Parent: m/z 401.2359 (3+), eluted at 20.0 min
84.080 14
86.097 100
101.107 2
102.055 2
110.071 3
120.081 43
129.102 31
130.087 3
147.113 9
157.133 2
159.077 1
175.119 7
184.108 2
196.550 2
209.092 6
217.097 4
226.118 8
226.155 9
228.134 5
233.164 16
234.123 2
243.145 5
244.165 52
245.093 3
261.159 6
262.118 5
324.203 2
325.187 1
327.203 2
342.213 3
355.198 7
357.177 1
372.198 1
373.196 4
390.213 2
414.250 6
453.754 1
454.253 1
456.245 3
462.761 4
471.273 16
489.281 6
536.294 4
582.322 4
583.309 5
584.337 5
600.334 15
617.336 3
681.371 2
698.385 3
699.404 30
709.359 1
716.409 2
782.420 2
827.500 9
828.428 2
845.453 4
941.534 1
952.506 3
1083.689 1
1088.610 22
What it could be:
#1 IFNKVQVEPK, probability 0.99
Modified residues: none; Chemical formula: C56H92N14O15; Mass error: -0.7 ppm; Share of listed intensity explained: 86%; Backbone bonds with an ion: 7 of 9; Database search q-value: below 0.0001; Source protein: hydroxyacid-oxoacid transhydrogenase (SMACR_00662, A0A8S8ZY61); Residues: 191-200; Taxon: Sordaria macrospora; Precursor neutral mass: 1200.686 Da
Marked peaks: 84.08 immonium K-NH3, 86.10 immonium L/I, 101.11 immonium K, 102.06 immonium E, 120.08 immonium F, 129.10 y1-H2O, 130.09 y1-NH3, 147.11 y1, 226.16 y2-H2O, 228.13 VQ internal, 233.16 a2, 234.12 FN-CO internal, 243.15 b2-H2O, 244.17 y2, 261.16 b2, 262.12 FN internal, 327.20 VQV internal, 342.21 NKV internal, 355.20 y3-H2O, 357.18 QVE internal, 390.21 FNK internal, 414.25 y7(2+), 456.25 VQVE internal, 462.76 y8-NH3(2+), 471.27 y8(2+), 489.28 FNKV internal, 536.29 y9-NH3(2+), 582.32 y5-H2O, 583.31 y5-NH3, 600.33 y5, 699.40 y6, 827.50 y7, 941.53 y8, 1088.61 y9

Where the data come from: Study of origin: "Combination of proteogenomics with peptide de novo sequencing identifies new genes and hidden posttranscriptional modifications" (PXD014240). The specimen is from Sordaria macrospora. Conditions of this sample: strain: R19027 (wild type); genotype: wild type; genome: PRJNA391581; material: mycelium; time: 7 days; medium: BMM liquid medium; method: trypsin digestion, pH 8. The proteins had been digested by trypsin.